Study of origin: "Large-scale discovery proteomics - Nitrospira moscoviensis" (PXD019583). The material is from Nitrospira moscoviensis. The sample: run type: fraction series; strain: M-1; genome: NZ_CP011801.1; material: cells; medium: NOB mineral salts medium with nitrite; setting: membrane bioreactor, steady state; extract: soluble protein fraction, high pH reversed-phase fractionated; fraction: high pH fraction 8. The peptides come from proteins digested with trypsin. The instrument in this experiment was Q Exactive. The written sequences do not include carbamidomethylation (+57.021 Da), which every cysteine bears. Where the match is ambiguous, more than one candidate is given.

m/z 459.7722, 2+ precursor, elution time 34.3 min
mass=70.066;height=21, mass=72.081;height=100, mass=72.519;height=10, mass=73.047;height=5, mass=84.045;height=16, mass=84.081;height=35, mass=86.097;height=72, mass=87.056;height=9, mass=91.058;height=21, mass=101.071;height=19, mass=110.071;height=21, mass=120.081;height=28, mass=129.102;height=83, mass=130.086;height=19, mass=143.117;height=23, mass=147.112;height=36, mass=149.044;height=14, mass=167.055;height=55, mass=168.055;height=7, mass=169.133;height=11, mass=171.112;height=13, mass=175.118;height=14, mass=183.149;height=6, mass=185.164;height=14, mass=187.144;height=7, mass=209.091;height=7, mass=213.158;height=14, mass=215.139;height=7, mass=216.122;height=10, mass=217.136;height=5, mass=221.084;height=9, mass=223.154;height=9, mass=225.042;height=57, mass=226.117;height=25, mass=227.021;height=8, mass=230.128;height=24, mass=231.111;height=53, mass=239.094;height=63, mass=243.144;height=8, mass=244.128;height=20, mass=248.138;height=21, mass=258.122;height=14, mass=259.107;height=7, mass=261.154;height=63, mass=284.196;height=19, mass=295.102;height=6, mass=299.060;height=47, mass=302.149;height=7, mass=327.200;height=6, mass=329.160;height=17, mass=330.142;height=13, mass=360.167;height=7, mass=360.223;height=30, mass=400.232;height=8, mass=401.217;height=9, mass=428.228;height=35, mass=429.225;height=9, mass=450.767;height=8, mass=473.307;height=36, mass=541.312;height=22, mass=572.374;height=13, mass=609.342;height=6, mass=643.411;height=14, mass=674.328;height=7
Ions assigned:
imm V	72.081
imm Q-NH3	84.045
imm K-NH3	84.081
imm L/I	86.097
imm N	87.056
a1	101.071
imm F	120.081
y1-H2O	129.102
y1-NH3	130.086
internal AV-CO	143.117
y1	147.112
internal AV	171.112
internal VI-CO	185.164
internal VI	213.158
y2-H2O	243.144
y2-NH3	244.128
a2	248.138
b2-H2O	258.122
b2-NH3	259.107
y2	261.154
internal AVI	284.196
internal IVN	327.200
b3-H2O	329.160
b3-NH3	330.142
y3	360.223
b4-H2O	428.228
p-H2O^2	450.767
y4	473.307
b5-H2O	541.312
y5	572.374
y6	643.411
What it could be:
1) QFAVIVNK 0.99
Formula: C43H71N11O11
Calculated mass: 917.5335 Da
Precursor error: -3.9 ppm
Cleavages seen: 6 of 7
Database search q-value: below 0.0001
From protein: sulfate adenylyltransferase (cysNC, A0A0K2G723)
Neutral mass: 917.530 Da